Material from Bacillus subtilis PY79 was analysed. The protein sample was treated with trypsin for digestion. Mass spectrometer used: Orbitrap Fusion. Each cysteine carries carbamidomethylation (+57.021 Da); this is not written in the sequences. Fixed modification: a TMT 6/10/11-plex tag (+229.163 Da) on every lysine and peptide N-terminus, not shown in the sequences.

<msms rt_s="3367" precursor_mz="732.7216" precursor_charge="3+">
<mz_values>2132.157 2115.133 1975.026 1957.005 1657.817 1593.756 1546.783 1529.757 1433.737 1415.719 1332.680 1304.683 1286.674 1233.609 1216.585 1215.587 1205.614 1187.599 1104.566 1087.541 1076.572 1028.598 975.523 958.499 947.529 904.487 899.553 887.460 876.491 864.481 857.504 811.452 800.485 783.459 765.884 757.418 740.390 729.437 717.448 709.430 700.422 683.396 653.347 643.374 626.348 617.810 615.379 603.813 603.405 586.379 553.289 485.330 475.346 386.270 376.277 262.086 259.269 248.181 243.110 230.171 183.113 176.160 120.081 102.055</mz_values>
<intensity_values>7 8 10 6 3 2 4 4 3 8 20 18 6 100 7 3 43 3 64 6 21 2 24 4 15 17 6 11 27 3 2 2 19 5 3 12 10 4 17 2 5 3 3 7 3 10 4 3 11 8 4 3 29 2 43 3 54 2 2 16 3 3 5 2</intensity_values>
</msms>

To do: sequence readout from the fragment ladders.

Precursor m/z 732.7216, charge 3+, neutral mass 2195.143 Da.

y-ion ladder, read starting at the C-terminus, from H2O plus a proton (19.018):
y1 376.277: +357.259 = K(+229.16)
y2 475.346: +99.069 = V
y3 603.405: +128.059 = Q
y4 717.448: +114.043 = N
y5 864.481: +147.033 = M(+15.99)
Final y -> MH+: 1331.67 = an unassigned stretch

The b series is read from the N-terminus and starts from a proton (1.007):
b1 386.270: +385.263 = R with the terminal +229.16
b3 643.374: +257.104 = a gap consistent with A + W, or E + Q
b4 757.418: +114.044 = N
b5 904.487: +147.069 = F
b6 975.523: +71.036 = A
b7 1104.566: +129.043 = E
b8 1233.609: +129.043 = E
b9 1332.680: +99.071 = V
b11 1593.756: +261.076 = a gap consistent with C(+57.02) + T, or M(+15.99) + N
The gap from the last b ion to the whole peptide (MH+, less water) is 584.38, which corresponds to an unassigned stretch

Combined: R(257.104 Da)NFAEEVM[Oxidation]NQVK. These steps give only the mass of each gap.

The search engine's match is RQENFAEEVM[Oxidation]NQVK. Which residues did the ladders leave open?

257.104: QE, 257.101 by calculation
Total: 2195.141 Da calculated, 2195.143 Da from the precursor.

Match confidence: almost certain
Fragment ions:
  1233.61 b8+
  1104.57 b7+
  1205.61 a8+
  376.28 y1+
  475.35 y2+
  876.49 a5+
  975.52 b6+
  1076.57 a7+
  1332.68 b9+
  800.49 y5-CH4SO+
  1304.68 a9+
  904.49 b5+
  717.45 y4+
  230.17 tag ion
  947.53 a6+
  757.42 b4+
  603.41 y3+
  887.46 b5-NH3+
  740.39 b4-NH3+
  586.38 y3-NH3+
  1415.72 b10-CH4SO+
  1216.59 b8-NH3+
  643.37 b3+
  1087.54 b7-NH3+
  899.55 y6-CH4SO+
  120.08 imm. F
  700.42 y4-NH3+
  958.50 b6-NH3+
  1529.76 b11-CH4SO+
  615.38 a3+
  1657.82 b12-CH4SO+
  262.09 internal M[Oxidation]N
  626.35 b3-NH3+
  864.48 y5+
  102.06 imm. E
  386.27 b1+
  243.11 internal NQ
  1028.60 y7-CH4SO+
  1593.76 b11+